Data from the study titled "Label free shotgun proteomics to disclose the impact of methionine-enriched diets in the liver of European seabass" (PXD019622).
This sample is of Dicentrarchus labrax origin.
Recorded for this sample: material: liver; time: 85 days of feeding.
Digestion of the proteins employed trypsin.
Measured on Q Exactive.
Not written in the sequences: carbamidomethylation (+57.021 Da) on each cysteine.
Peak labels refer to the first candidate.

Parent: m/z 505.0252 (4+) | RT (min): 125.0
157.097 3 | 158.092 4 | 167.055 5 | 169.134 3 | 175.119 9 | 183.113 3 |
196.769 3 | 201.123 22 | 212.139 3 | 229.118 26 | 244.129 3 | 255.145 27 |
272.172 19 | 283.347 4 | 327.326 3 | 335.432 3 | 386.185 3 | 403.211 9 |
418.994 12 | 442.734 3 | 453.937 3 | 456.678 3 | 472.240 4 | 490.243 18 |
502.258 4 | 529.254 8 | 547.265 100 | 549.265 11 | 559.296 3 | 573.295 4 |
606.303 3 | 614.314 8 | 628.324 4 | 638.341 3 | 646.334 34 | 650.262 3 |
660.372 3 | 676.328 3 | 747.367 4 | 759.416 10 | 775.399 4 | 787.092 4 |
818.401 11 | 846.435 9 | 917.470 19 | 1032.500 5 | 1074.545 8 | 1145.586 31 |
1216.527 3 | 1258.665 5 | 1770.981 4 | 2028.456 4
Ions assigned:
ion	m/z
y(1) +R	175.119
y(2) +P	272.172
y(3) +M	403.211
y(4) +S	490.243
y(5) +G	547.265
y(6) +V	646.334
y(7) +L	759.416
b(2) +VE	229.118
b(6)	660.372
b(7) +D	775.399
b(9)^2 +ID	502.258
b(10) +A	1074.545
b(11) +A	1145.586
b(11)^2	573.295
b(12) +I	1258.665
y(1)-NH3	158.092
y(2)-NH3	255.145
y(3)-NH3	386.185
y(5)-H2O	529.254
y(6)-H2O	628.324
a(2)	201.123
VG internal	157.097
KD internal	244.129
KDID internal	472.240
Top hit: VEVGFKDIDAAILVGSMPR, 0.99
PTMs: none
Explained intensity: 71%
Backbone bonds with an ion: 13 of 18
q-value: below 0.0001
Source protein: Malate dehydrogenase (LOC127355049, A0A8C4GJ15)